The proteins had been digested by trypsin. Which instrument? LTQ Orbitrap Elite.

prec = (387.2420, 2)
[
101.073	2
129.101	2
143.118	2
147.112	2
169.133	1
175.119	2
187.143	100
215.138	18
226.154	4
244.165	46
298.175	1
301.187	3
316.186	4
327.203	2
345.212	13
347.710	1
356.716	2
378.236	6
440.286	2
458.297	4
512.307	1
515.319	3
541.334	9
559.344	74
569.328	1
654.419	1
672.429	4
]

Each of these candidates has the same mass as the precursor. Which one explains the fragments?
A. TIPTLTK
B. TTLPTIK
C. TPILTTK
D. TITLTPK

Which one? D, TITLTPK.

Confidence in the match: 0.99
Peak labels: 187.143 a2, 559.344 y5, 244.165 y2, 215.138 b2, 345.212 y3, 541.334 y5-H2O, 378.236 prec-H2O^2, 226.154 y2-H2O, 672.429 y6, 316.186 b3, 458.297 y4, 327.203 y3-H2O, 147.112 y1, 440.286 y4-H2O, 129.101 y1-H2O, 654.419 y6-H2O, 298.175 b3-H2O, 512.307 b5-H2O